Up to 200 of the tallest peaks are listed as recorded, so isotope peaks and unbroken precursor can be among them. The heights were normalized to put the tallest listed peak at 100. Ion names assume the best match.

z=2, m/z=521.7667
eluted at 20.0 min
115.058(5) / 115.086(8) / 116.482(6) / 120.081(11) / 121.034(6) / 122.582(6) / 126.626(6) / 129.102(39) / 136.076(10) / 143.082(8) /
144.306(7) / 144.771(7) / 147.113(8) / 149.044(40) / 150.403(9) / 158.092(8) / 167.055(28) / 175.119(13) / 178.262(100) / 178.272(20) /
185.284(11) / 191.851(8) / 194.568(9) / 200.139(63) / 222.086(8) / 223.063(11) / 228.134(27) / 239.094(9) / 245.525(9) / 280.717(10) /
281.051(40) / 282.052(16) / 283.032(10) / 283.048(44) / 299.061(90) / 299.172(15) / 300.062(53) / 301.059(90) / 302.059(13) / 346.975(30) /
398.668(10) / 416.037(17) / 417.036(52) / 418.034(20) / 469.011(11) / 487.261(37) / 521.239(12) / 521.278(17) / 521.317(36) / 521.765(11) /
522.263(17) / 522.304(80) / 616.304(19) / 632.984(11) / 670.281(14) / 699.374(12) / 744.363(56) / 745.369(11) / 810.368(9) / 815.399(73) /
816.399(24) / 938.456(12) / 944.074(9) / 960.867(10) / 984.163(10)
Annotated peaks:
ion	m/z
y(1) +R	175.12
y(4) +PSQ	487.26
y(5) +E	616.30
y(6) +Q	744.36
y(7) +A	815.40
b(2) +NL	228.13
b(3) +A	299.17
y(1)-NH3	158.09
a(2)	200.14
p++	521.77
y(6) isotope	745.37
y(7) isotope	816.40
Candidate sequences: {"NLAQEPSQR": "near certain, 99%"}
Modifications: none
Monoisotopic mass: 1041.5203 Da
Mass error: -1.4 ppm
Intensity explained: 24%
Cleavages seen: 5 of 8
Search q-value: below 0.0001
Measured neutral mass: 1041.519 Da
Residues whose order the peaks leave open: N1-L2, P6-Q8

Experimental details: Sample details: organism: Papio (baboon). Protease for the digest: trypsin. The mass spectrometer used was Orbitrap Fusion Lumos, with HCD as the fragmentation method.